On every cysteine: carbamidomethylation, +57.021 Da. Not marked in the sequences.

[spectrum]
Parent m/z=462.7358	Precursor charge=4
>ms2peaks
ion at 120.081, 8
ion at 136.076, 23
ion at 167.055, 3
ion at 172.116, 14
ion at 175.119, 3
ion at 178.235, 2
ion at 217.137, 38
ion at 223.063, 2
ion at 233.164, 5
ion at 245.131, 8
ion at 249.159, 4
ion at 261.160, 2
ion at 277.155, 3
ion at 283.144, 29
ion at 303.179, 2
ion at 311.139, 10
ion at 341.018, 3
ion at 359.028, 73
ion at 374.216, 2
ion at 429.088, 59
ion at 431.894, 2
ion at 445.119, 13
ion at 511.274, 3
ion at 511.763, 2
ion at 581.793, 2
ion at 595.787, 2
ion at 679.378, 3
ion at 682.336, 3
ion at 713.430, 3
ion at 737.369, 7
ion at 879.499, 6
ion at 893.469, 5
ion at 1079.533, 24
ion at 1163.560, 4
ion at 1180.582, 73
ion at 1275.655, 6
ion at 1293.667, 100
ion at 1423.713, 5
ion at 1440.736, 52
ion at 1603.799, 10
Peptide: MIYFLTGERPEHAAGR
Confidence in the match: 99%
PTMs: none
Elemental formula: C82H126N24O23S
Precursor mass error: -0.4 ppm
Share of listed intensity explained: 70%
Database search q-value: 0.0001
Protein: ARF GTPase-activating protein GIT2 (LOC113504452, A0A7E5WQB4)
Position in protein: 230-245
Taxon: Trichoplusia ni
Measured neutral mass: 1846.914 Da
Fragment assignments: 1293.667 y12, 1180.582 y11, 1440.736 y13, 217.137 a2, 283.144 int. YF-CO, 1079.533 y10, 136.076 immonium Y, 311.139 int. YF, 1603.799 y14, 120.081 immonium F, 245.131 b2, 737.369 y7, 1275.655 y12-H2O, 233.164 int. FL-CO, 893.469 y8, 1423.713 y13-NH3, 249.159 int. IY-CO, 1163.560 y11-NH3, 511.274 y5, 277.155 int. IY, 175.119 y1, 261.160 int. FL, 374.216 y4, 303.179 y3, 511.763 y9++, 431.894 y12+++, 581.793 y11-H2O++

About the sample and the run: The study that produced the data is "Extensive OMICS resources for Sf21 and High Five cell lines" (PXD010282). Species listed for the study: Spodoptera frugiperda and Trichoplusia ni. Experimental condition: strain: High Five; material: cells; extract: tryptic peptides, high pH reversed-phase prefractionated; method: MaxQuant Andromeda peak list, HCD FTMS. For digestion, trypsin was used. Multiply charged fragments may be listed at their singly charged m/z, since the data were charge-deconvoluted.